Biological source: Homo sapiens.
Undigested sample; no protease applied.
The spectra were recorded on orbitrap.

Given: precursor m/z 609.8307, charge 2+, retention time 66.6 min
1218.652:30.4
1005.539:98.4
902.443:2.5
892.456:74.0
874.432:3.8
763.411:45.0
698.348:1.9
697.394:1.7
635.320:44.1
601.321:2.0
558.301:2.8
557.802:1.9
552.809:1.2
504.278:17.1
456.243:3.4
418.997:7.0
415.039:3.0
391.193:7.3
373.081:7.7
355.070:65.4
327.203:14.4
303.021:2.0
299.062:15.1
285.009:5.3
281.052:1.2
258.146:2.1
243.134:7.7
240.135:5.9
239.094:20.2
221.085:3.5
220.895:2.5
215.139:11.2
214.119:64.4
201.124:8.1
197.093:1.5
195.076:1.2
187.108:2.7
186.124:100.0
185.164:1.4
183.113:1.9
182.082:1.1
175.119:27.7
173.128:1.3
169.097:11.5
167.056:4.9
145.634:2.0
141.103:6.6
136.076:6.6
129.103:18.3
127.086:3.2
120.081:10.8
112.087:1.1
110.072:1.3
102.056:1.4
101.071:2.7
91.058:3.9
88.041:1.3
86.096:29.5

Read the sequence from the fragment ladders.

With m/z 609.8307 and charge 2+, the precursor has a neutral mass of 1217.647 Da.

y series | from C-terminus | start H2O + H+ (19.018):
y1 175.119: +156.101 = R
y3 391.193: +216.074 = perhaps C + L/I, or D + T, or E + S (order unknown)
y4 504.278: +113.085 = L/I
y5 635.320: +131.042 = M
y6 763.411: +128.091 = K
y7 892.456: +129.045 = E
y8 1005.539: +113.083 = L/I
Mass difference, last y ion to MH+: 213.12 = perhaps G + R, or N + V (order unknown)

b fragments, read from the N-terminus, starting with one proton (1.007):
b2 214.119: +213.112 = perhaps G + R, or N + V (order unknown)
b3 327.203: +113.084 = L/I
b4 456.243: +129.040 = E

Putting the steps together: [213.112 Da]LEKML[216.074 Da]R. This is not a full sequence. I and L are not distinguished.

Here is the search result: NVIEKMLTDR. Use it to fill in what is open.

- NV: calculated 213.111, observed 213.112
- TD: calculated 216.075, observed 216.074
Its calculated mass is 1217.644 Da, and the precursor gives 1217.647.

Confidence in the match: 99%
Annotated peaks: 186.124 a2, 1005.539 y8, 892.456 y7, 214.119 b2, 763.411 y6, 635.320 y5, 1218.652 prec, 86.096 immonium L/I, 175.119 y1, 504.278 y4, 327.203 b3, 215.139 int LT, 243.134 int IE, 391.193 y3, 240.135 int EK-H2O, 456.243 b4, 258.146 int EK, 601.321 prec-NH3++, 698.348 b6-NH3, 197.093 b2-NH3, 102.056 immonium E, 88.041 immonium D, 552.809 y9++, 112.087 immonium R-NH3